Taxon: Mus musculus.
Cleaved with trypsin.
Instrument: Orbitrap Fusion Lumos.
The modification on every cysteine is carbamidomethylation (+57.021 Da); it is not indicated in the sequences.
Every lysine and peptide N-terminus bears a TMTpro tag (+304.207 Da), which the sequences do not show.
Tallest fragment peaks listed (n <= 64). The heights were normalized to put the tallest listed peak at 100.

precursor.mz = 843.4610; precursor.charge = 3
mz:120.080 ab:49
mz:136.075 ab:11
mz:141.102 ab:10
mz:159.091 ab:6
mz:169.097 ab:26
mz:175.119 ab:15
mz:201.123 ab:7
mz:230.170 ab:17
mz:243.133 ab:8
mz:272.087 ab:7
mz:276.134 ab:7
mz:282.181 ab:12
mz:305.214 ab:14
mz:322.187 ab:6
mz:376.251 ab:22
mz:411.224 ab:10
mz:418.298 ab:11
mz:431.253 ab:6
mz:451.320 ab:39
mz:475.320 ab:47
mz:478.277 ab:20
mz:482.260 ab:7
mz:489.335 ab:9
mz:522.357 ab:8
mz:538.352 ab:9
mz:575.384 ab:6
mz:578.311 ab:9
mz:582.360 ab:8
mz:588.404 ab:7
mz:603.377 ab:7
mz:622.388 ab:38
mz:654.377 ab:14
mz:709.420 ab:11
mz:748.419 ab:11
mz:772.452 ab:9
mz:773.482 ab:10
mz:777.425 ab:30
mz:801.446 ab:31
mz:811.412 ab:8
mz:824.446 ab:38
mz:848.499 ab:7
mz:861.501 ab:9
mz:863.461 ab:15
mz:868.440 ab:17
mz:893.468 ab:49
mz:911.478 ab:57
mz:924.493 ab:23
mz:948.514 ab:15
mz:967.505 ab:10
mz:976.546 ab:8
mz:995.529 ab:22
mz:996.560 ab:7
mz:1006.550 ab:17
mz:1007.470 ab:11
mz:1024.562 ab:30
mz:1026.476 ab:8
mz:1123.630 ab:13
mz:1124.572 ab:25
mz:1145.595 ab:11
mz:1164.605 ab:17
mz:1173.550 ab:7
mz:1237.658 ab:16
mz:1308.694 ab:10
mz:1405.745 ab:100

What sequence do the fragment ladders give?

Converting the precursor at m/z 843.4610 (3+) to neutral mass gives 2527.361 Da.

Reading from the C-terminal end, the y series starts at water plus a proton (19.018):
y1 175.119: +156.101 = R
y2 322.187: +147.068 = F
y ion 478.277: +156.090 = possibly R, or G + V (order not shown)
y ion 777.425: +299.148 = possibly L/I + W (order not shown)
y ion 924.493: +147.068 = F
y ion 995.529: +71.036 = A
y ion 1124.572: +129.043 = E
y ion 1237.658: +113.086 = L/I
y ion 1308.694: +71.036 = A
y ion 1405.745: +97.051 = P
Step from the last y ion to MH+: 1122.62 = unidentified residues

b series read N-terminus first; origin at a proton (1.007):
b1 376.251: +375.244 = A with the terminal +304.21
b2 475.320: +99.069 = V
b3 622.388: +147.068 = F
b4 709.420: +87.032 = S
b5 824.446: +115.026 = D
b6 911.478: +87.032 = S
b7 1024.562: +113.084 = L/I
b8 1123.630: +99.068 = V

What the steps support is AVFSDSLVPALEAF<299.148><156.090>FR; they leave the rest open. Each L may be isoleucine.

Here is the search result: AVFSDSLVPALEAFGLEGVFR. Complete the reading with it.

GLE weighs 299.148, for the gap of 299.148.
GV weighs 156.090, for the gap of 156.090.
Total: 2527.365 Da calculated, 2527.361 Da from the precursor.

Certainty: 0.99
Marked peaks: 120.080 immonium F | 141.102 int(PA-CO) | 169.097 int(PA) | 175.119 y1+ | 201.123 int(SL) | 243.133 int(LE) | 276.134 int(AFG) | 282.181 int(PAL) | 305.214 tag ion | 322.187 y2+ | 376.251 b1+ | 411.224 int(PALE) | 475.320 b2+ | 478.277 y4+ | 482.260 int(PALEA) | 622.388 b3+ | 709.420 b4+ | 777.425 y7+ | 824.446 b5+ | 893.468 b6-H2O+ | 911.478 b6+ | 924.493 y8+ | 995.529 y9+ | 1006.550 b7-H2O+ | 1024.562 b7+ | 1123.630 b8+ | 1124.572 y10+ | 1237.658 y11+ | 1308.694 y12+ | 1405.745 y13+